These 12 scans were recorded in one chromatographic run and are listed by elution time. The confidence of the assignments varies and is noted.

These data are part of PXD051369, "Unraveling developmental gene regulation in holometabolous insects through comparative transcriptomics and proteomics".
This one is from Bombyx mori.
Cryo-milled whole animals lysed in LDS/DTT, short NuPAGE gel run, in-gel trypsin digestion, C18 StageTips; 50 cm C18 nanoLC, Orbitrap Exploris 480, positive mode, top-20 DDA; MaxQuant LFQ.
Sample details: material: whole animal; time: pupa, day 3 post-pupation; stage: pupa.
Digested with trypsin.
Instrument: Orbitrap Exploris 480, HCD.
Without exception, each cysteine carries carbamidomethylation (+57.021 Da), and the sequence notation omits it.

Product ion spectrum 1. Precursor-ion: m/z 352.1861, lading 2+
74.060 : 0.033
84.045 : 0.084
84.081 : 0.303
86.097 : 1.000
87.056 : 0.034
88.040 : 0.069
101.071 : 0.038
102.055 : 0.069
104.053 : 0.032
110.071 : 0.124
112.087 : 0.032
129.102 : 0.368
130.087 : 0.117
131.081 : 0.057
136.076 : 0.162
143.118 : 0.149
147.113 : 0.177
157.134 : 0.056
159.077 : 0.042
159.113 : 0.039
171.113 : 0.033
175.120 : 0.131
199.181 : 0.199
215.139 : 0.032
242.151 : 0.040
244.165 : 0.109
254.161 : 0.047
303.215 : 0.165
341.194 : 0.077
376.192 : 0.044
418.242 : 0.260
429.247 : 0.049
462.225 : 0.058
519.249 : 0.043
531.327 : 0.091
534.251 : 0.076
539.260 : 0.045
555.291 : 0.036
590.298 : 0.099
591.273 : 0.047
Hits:
- LAEAGDK | 0.35
Annotated peaks:
ion	m/z
imm. E-H2O	84.05
imm. K-NH3	84.08
imm. L/I	86.10
imm. D	88.04
imm. E	102.06
y1-H2O	129.10
y1-NH3	130.09
y1	147.11
a2	157.13
y5	519.25

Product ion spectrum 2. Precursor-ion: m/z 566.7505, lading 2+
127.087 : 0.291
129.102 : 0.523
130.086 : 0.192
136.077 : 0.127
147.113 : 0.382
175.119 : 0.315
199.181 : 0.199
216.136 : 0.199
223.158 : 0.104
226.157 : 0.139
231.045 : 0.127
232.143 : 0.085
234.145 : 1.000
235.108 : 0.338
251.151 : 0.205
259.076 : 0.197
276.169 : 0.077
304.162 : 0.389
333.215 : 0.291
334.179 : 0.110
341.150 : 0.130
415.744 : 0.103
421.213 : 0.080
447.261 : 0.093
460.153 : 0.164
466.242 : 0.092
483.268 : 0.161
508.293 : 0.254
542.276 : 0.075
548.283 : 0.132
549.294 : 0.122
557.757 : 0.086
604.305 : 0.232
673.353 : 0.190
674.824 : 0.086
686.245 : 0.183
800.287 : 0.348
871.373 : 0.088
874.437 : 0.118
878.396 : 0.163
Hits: no reliable match

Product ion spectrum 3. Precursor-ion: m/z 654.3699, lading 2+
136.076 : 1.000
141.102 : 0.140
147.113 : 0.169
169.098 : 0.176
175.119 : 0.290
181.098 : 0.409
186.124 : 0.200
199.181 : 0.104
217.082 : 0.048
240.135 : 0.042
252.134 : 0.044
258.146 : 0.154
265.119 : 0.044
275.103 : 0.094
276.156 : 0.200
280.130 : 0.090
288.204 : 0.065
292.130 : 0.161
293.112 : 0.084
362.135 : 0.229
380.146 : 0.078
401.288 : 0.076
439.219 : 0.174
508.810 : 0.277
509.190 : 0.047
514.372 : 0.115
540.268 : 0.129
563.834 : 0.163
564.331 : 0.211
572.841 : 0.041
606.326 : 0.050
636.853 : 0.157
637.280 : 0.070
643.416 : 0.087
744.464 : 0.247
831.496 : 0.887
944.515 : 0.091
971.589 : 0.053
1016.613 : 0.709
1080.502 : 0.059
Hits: no reliable match

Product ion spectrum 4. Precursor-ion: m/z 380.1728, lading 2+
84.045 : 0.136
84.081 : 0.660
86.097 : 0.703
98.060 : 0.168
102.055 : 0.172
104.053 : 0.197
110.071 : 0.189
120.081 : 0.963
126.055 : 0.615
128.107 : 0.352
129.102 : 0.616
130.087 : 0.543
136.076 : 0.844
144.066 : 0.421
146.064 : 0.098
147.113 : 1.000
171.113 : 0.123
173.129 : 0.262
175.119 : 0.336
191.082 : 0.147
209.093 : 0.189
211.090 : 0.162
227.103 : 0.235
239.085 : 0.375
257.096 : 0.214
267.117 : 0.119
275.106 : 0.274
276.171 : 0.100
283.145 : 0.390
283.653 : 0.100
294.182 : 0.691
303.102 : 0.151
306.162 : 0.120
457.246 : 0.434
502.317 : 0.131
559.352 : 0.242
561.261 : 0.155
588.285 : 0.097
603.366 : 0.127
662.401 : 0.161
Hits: not identified

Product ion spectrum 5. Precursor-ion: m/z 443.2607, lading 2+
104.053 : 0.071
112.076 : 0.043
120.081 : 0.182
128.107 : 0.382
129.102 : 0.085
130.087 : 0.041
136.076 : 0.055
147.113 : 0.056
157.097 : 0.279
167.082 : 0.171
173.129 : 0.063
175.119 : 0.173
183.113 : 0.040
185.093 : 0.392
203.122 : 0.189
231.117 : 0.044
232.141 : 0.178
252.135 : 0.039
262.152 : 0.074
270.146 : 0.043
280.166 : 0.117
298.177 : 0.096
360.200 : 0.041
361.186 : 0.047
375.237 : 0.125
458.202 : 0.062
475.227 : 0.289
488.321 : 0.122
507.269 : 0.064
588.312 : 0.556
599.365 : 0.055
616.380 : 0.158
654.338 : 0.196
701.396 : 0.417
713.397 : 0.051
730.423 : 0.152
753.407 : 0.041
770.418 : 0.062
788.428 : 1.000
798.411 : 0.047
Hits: no peptide assigned

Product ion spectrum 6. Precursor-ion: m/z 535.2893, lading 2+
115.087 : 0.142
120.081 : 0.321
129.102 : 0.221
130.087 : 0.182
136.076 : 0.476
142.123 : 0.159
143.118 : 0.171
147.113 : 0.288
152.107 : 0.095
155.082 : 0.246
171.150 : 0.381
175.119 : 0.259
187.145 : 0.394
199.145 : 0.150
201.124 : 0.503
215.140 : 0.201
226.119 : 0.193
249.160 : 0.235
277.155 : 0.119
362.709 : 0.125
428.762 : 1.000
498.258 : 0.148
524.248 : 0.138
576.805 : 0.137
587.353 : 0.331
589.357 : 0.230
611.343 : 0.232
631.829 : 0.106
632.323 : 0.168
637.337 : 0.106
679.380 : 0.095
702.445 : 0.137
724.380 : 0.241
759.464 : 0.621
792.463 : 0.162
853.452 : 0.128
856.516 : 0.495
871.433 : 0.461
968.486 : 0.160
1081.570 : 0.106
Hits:
- VVFSLYADR | 0.75
Annotated peaks:
ion	m/z
imm. F	120.08
imm. Y	136.08
a2	171.15
y1	175.12
b2	199.15
y4	524.25
y5	637.34
y7	871.43
Probable co-eluting peptide: LTPGITELVK (2+), giving y1 147.11, b2 215.14, y5 589.36, y6 702.45, y7 759.46, y8 856.52

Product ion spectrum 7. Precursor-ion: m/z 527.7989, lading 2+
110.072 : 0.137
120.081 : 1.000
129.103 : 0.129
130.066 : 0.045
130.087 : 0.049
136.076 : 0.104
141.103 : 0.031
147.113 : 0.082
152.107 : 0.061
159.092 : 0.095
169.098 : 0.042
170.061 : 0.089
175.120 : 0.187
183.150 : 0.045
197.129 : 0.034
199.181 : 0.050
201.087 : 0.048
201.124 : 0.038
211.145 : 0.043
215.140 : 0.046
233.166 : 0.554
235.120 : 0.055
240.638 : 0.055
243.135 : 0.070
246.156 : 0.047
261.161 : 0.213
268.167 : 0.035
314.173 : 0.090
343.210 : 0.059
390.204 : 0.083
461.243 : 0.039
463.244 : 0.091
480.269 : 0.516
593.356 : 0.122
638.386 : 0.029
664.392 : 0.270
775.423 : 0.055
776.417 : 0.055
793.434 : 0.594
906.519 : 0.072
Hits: no peptide assigned

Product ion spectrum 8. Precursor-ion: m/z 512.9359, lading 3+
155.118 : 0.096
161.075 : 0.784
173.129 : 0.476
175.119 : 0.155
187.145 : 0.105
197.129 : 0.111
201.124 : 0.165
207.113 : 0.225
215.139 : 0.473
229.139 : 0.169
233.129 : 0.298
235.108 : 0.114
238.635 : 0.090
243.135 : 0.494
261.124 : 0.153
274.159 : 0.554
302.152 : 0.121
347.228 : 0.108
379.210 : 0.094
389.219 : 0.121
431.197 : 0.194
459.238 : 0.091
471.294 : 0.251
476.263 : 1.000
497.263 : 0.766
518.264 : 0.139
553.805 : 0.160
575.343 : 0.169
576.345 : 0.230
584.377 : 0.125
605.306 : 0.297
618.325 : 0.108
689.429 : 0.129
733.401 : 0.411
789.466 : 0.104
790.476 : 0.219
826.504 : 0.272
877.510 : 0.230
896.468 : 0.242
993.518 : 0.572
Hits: no reliable match

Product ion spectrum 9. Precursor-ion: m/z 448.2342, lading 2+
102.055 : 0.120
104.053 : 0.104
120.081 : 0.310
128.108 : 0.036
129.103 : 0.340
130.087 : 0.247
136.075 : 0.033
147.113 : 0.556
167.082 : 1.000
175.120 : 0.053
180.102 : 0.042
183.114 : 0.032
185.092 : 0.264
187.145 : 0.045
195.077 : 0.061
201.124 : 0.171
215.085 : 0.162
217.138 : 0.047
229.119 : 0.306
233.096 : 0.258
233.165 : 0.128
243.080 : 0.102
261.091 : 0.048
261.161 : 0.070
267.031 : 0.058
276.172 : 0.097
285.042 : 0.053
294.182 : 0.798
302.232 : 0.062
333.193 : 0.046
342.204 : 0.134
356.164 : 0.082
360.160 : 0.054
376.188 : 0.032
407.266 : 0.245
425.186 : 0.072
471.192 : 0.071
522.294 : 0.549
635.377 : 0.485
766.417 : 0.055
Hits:
- EMLDIFK | 0.98
Annotated peaks:
ion	m/z
a1	102.06
imm. M	104.05
imm. F	120.08
y1-H2O	129.10
y1-NH3	130.09
y1	147.11
int(LD-CO)	201.12
int(LD)	229.12
a2	233.10
int(IF-CO)	233.17
b2-H2O	243.08
b2	261.09
int(IF)	261.16
y2-H2O	276.17
y2	294.18
int(LDI)	342.20
b3-H2O	356.16
int(MLD)	360.16
int(DIF)	376.19
y3	407.27
b4-H2O	471.19
y4	522.29
y5	635.38
y6	766.42

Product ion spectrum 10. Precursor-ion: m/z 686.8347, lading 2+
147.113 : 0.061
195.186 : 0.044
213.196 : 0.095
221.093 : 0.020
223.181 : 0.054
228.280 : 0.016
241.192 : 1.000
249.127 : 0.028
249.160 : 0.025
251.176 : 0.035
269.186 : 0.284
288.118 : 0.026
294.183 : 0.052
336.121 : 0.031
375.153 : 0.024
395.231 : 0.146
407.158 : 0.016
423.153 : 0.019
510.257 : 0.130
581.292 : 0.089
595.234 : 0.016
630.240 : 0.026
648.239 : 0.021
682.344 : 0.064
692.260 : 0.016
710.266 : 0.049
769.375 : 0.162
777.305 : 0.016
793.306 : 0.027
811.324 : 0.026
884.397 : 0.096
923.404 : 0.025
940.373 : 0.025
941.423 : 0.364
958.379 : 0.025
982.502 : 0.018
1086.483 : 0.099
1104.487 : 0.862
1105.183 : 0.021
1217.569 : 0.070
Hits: no peptide assigned

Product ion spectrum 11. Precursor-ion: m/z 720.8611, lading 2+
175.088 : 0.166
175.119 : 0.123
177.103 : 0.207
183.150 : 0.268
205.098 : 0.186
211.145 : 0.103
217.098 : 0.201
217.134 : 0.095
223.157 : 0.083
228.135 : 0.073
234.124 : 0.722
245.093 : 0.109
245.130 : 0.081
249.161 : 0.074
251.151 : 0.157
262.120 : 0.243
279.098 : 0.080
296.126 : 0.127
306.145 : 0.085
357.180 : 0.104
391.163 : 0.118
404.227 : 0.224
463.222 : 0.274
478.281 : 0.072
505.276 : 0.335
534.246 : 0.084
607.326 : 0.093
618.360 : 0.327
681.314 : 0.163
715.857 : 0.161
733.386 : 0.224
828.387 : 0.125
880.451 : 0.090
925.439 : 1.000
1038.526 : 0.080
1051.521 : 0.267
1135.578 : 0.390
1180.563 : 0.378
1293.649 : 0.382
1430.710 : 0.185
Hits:
- GFTPLPFFGNMGR | 0.99
Annotated peaks:
ion	m/z
y1	175.12
a2	177.10
b2	205.10
b3	306.15
y8²⁺	463.22
y5	534.25
y6	681.31
y7	828.39
y8	925.44
y9	1038.53
y10	1135.58
Probable co-eluting peptide: NFELNIHLEGNFDLTGATR (3+), giving b2 262.12, b3 391.16, y4 404.23, y5 505.28, y6 618.36, y7 733.39, y8 880.45, y10 1051.52, y11 1180.56, y12 1293.65, y13 1430.71

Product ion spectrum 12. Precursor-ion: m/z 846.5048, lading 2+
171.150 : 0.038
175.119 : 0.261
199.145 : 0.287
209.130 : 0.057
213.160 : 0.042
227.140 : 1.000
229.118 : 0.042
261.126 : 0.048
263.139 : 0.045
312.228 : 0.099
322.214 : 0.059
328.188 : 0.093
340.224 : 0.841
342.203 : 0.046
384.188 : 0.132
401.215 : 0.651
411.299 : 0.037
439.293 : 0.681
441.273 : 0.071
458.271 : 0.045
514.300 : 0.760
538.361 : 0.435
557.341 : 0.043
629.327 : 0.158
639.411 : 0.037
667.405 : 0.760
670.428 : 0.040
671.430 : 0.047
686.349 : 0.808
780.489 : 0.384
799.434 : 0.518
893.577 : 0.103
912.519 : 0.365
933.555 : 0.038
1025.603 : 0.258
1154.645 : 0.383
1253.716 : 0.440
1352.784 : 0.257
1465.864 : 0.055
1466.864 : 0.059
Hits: unidentified